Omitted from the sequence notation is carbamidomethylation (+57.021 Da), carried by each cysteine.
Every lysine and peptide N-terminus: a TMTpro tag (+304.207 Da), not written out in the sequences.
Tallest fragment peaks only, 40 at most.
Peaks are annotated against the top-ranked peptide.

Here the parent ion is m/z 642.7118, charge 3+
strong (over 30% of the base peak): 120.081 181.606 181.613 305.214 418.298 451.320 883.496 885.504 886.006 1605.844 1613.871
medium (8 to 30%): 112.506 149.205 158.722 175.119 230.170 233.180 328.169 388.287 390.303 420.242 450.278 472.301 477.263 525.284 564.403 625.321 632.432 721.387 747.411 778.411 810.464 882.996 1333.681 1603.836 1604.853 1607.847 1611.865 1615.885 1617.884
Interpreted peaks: y1 451.32 | y2 564.40 | y5++ 450.28 | b1 418.30 | a1 390.30 | imm F 120.08 | intact tag 305.21
Likeliest peptide: IIYFADAELLK and a sodium ion in place of a proton (+21.982 Da), position not fixed by the fragments - 0.40

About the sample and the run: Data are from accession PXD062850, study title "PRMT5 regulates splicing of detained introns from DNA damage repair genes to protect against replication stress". Organism: Homo sapiens. Cleaved with trypsin. Instrument: Orbitrap Eclipse (fragmentation by HCD).